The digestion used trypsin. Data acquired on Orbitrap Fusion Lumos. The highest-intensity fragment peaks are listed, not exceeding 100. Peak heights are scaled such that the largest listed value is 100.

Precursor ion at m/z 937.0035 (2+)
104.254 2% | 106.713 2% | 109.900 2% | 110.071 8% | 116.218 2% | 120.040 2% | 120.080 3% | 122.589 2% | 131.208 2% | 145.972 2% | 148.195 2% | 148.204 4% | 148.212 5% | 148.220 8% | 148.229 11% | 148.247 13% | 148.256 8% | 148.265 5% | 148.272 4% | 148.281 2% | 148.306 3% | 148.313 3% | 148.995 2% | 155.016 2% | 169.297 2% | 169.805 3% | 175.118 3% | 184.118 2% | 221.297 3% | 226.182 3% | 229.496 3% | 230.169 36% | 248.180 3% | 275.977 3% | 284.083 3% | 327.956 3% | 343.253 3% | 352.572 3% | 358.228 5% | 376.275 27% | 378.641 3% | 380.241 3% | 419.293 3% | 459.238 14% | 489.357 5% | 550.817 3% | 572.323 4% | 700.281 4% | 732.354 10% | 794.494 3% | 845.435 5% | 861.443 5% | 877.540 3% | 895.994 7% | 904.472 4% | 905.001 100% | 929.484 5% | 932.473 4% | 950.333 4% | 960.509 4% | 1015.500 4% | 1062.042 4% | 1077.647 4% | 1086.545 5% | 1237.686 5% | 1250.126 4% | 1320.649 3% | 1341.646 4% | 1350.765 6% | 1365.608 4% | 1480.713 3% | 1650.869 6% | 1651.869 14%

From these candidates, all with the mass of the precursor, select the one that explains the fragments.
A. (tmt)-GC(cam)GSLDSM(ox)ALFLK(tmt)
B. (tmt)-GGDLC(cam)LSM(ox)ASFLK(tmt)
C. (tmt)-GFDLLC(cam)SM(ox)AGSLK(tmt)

Choice B ((tmt)-GGDLC(cam)LSM(ox)ASFLK(tmt)). b and y ions matched in the spectrum: 2 for A, 8 for B and 2 for C.

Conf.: secure
Annotated peaks:
120.080,F immonium
230.169,intact tag
376.275,y1+
459.238,b3+
489.357,y2+
572.323,b4+
732.354,b5+
794.494,y5+
845.435,b6+
904.472,a7+
905.001,precursor-CH4SO++
932.473,b7+
1015.500,b8-CH4SO+
1077.647,y8-CH4SO+
1086.545,b9-CH4SO+
1320.649,b11-CH4SO+
1350.765,y10-CH4SO+